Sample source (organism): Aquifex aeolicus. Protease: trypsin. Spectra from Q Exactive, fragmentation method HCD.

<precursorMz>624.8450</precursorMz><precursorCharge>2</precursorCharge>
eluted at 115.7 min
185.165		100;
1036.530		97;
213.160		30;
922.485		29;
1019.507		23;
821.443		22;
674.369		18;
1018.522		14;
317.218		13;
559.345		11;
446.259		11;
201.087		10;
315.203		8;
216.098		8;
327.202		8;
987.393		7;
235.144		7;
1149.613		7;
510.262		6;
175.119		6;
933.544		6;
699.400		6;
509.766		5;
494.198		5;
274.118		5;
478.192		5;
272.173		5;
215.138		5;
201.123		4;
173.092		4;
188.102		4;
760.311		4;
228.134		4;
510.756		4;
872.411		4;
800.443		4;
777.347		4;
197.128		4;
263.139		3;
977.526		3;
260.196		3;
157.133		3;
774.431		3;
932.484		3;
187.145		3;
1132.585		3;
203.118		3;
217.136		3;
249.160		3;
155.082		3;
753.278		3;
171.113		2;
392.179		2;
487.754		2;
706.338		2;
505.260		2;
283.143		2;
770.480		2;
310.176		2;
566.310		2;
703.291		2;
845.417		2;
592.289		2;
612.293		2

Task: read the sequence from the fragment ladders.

The precursor at m/z 624.8450 with charge 2+ has a neutral mass of 1247.675 Da.

From the C-terminus, the y series, with water plus one proton (19.018) as its origin:
y2 260.196: +241.178 = maybe K + L/I; order not shown
y3 317.218: +57.022 = G
y4 446.259: +129.041 = E
y5 559.345: +113.086 = L/I
y6 674.369: +115.024 = D
y7 821.443: +147.074 = F
y8 922.485: +101.042 = T
y9 1036.530: +114.045 = N
y10 1149.613: +113.083 = L/I
MH+ exceeds the last y ion by 99.07, corresponding to V

b ladder as read from the N-terminus, with a proton (1.007) as the base:
b2 213.160: +212.153 = maybe L/I + V; order not shown
b3 327.202: +114.042 = N

These steps get as far as VLNTFDLEG{241.178}, leaving the gaps open. I and L are not distinguished.

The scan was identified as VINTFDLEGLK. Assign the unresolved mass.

LK weighs 241.179, for the gap of 241.178.
Whole peptide: calculated 1247.676 Da, measured 1247.675.

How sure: almost certain, 99%
Ions assigned: a2 185.165, y9 1036.530, b2 213.160, y8 922.485, y9-NH3 1019.507, y7 821.443, y6 674.369, y9-H2O 1018.522, y3 317.218, y5 559.345, y4 446.259, int. NT 216.098, b3 327.202, y10 1149.613, y9-H2O++ 509.766, int. NTFD 478.192, int. NT-CO 188.102, int. IN 228.134, y2 260.196, y10-NH3 1132.585, int. GL 171.113, b3-NH3 310.176, y10-H2O++ 566.310